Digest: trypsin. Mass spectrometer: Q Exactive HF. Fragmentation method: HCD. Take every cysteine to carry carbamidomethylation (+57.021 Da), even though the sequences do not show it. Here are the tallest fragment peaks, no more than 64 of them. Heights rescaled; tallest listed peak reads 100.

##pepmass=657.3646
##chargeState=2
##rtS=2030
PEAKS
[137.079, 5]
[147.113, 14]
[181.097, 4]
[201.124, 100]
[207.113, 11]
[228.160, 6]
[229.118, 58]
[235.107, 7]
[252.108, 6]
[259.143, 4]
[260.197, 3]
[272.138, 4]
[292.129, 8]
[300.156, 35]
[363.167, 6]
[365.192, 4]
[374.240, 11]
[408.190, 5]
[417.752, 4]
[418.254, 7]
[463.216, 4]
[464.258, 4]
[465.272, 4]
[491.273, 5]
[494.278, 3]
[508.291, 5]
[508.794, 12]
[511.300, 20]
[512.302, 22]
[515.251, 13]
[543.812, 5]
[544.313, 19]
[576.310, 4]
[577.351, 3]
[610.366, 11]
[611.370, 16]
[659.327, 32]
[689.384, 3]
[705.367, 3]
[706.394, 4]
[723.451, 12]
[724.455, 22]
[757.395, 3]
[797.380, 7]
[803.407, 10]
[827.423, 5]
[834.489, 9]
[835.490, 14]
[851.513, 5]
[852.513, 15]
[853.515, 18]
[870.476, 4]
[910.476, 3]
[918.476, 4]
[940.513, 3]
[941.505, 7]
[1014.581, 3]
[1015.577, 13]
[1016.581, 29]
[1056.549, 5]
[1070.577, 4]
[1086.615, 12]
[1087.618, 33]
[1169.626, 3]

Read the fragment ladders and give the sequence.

The precursor at m/z 657.3646 with charge 2+ has a neutral mass of 1312.715 Da.

y ladder as read from the C-terminus, with water plus a proton (19.018) as the base:
y1 147.113: +128.095 = K
y2 260.197: +113.084 = L/I
y3 374.240: +114.043 = N
y4 511.300: +137.060 = H
y5 610.366: +99.066 = V
y6 723.451: +113.085 = L/I
y7 851.513: +128.062 = Q
y8 1014.581: +163.068 = Y
From: last y ion; to: whole peptide (MH+); difference: 299.14 = an unassigned stretch

The b series is read from the N-terminus and starts from a proton (1.007):
b2 229.118: +228.111 = a gap that could be D + L/I, or E + V, or M + P
b3 300.156: +71.038 = A
b4 463.216: +163.060 = Y

These singly charged ions give only part of the sequence: (228.111 Da)AYQLVHNLK. Each L may be isoleucine.

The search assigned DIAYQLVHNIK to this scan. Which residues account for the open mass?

DI weighs 228.111, for the gap of 228.111.
Its calculated mass is 1312.714 Da, and the precursor gives 1312.715.

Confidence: almost certain
Peaks accounted for: 147.11 [y1+] | 201.12 [a2+] | 229.12 [b2+] | 260.20 [y2+] | 300.16 [b3+] | 363.17 [int(AYQ)] | 365.19 [int(HNI)] | 374.24 [y3+] | 463.22 [b4+] | 494.28 [y4-NH3+] | 511.30 [y4+] | 610.37 [y5+] | 723.45 [y6+] | 834.49 [y7-NH3+] | 851.51 [y7+] | 1014.58 [y8+]